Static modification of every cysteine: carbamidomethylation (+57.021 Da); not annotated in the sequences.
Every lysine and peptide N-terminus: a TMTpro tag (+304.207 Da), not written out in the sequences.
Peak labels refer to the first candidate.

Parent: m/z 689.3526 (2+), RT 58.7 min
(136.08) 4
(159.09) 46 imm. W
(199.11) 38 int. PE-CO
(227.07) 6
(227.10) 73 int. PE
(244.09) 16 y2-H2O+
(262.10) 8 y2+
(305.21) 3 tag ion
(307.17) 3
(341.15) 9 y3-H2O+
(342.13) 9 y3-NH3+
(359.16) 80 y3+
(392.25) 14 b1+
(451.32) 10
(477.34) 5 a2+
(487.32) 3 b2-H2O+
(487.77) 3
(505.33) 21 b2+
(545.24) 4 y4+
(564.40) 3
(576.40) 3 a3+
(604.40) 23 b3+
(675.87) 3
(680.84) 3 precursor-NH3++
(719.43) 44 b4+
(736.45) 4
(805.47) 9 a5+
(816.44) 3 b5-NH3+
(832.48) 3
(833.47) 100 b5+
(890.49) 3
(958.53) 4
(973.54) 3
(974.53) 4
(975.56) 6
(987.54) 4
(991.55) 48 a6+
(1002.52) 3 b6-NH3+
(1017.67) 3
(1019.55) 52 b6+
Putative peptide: SIVDNWPEN
How sure: 99%
Molecular formula: C55[13C]7H93N13[15N]2O20; Monoisotopic mass: 1376.6897 Da; Precursor error: +0.7 ppm; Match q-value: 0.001; From protein: NAD-dependent malic enzyme, mitochondrial (Me2, Q99KE1); Protein positions: 145-153; Neutral mass: 1376.691 Da; Termini: one end was not made by the enzyme; Residues the ladder does not order: E8-N9

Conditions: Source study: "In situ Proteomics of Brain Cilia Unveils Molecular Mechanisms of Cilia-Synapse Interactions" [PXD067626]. This one is from Mus musculus. Conditions of this sample: extract: streptavidin-enriched biotinylated proteins; fraction: fraction 4. Enzymatic digestion was performed using trypsin. Precursor fragmentation: HCD.